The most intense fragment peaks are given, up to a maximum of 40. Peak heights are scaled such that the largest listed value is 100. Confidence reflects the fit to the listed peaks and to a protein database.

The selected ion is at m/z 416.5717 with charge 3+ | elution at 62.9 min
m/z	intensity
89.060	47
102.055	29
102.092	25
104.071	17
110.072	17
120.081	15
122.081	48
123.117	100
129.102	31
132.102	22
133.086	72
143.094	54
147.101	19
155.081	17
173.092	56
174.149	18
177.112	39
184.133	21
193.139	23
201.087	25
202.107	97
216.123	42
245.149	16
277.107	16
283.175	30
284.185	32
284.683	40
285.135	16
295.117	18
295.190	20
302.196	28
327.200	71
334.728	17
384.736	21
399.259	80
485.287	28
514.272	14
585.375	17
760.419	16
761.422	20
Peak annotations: 132.10 = y1+ +L, 201.09 = b2+ +AE, 514.27 = b9-H2O++, 173.09 = a2+, 102.06 = immonium E, 120.08 = immonium F
First choice: AEAEKLFKQAL
P(correct): 0.60
Observed mass: 1246.693 Da

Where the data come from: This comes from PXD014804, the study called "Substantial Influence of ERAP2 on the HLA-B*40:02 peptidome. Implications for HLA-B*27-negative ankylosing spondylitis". The biological material was derived from Homo sapiens. Sample preparation did not include digestion with a protease. The spectra come from Q Exactive, and fragmentation was by HCD.